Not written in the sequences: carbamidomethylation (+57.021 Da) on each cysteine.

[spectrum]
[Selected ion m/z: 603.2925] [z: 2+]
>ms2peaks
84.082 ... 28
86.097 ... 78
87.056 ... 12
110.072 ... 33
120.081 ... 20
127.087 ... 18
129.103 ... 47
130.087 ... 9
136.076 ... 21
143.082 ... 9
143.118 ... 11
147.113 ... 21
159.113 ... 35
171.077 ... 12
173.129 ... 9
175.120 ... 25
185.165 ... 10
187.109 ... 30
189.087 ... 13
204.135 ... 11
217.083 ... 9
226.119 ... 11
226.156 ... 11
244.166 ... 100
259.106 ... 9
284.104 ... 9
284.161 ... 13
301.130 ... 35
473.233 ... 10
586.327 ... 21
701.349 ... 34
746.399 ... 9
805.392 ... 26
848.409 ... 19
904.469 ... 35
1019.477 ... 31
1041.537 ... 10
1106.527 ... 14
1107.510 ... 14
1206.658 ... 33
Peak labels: 147.113 y(1); 244.166 y(2); 473.233 y(4); 586.327 y(5); 701.349 y(6); 848.409 y(7); 1019.477 y(9); 1106.527 y(10); 187.109 b(2); 129.103 y(1)-H2O; 130.087 y(1)-NH3; 226.156 y(2)-H2O; 226.119 b(3)-H2O; 159.113 a(2); 259.106 internal-SGN; 84.082 immonium K-NH3; 86.097 immonium L/I; 87.056 immonium N; 120.081 immonium F
Shortlist:
1) VSGNFDLNDPK [very strong, 99%]
Modifications: none | Molecular formula: C52H80N14O19 | Calculated mass: 1204.5724 Da | Explained intensity: 60% | Source protein: Type 3 secretion system secretin (sctC, A0A7H8UH55) | Location: 82-92 | Species: Enterobacter cloacae | Measured neutral mass: 1204.570 Da | Stretches of unproven order: G3-N4, N8-D9

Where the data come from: The sample under study is from Enterobacter cloacae. Sample details: strain: ATCC 23355; material: cell lysate; extract: streptavidin enrichment of click-labelled proteins. Digested with trypsin. Data were collected on Q Exactive Plus. Fragments with a clear isotope pattern were recalculated as singly charged ions.